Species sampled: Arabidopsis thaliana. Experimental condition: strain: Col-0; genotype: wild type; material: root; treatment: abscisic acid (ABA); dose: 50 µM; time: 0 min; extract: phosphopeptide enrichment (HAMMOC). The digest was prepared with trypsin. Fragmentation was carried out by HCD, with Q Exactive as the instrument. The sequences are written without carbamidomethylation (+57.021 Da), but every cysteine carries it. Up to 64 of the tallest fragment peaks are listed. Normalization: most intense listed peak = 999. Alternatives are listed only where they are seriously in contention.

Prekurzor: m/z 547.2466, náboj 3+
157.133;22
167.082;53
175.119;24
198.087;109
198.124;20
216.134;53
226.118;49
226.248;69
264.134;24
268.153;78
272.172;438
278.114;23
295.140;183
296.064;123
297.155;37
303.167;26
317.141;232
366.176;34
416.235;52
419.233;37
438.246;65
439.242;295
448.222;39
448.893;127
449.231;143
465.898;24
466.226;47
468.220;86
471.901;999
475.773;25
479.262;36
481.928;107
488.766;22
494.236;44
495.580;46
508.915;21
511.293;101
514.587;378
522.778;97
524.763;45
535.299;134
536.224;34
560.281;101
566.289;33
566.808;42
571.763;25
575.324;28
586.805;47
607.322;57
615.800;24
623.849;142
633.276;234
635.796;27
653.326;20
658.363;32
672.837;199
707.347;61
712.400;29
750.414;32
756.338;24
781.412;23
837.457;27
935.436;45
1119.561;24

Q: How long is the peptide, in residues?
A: Residues: 15.

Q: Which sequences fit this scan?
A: {"GAS(ph)PQAISSKPPS(ph)PR": "99%"}

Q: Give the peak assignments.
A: 272.172 = y2 | 514.587 = p-H3PO4(3+) | 633.276 = y5 | 317.141 = y5(2+) | 672.837 = y12(2+) | 295.140 = b4-H3PO4 | 449.231 = y12(3+) 13C | 623.849 = y12-H3PO4(2+) | 535.299 = y5-H3PO4 | 448.893 = y12(3+) | 296.064 = b3 | 198.087 = b3-H3PO4 | 511.293 = y10-H3PO4(2+) | 560.281 = y10(2+) | 468.220 = y8(2+) | 268.153 = y5-H3PO4(2+) | 438.246 = y4-H3PO4 | 707.347 = y13-H3PO4(2+) | 607.322 = b7-H3PO4 | 216.134 = SK internal | 226.118 = PQ internal | 524.763 = y9(2+) | 935.436 = y8 | 494.236 = b6-H3PO4 | 297.155 = PQA internal | 419.233 = y8-H3PO4(2+) | 536.224 = y4 | 575.324 = y11-H3PO4(2+) | 635.796 = b13-H3PO4(2+) | 837.457 = y8-H3PO4 | 303.167 = SSK internal | 475.773 = y9-H3PO4(2+) | 756.338 = y13(2+) | 175.119 = y1 | 1119.561 = y10 | 615.800 = y11-NH3(2+) | 198.124 = PQ-CO internal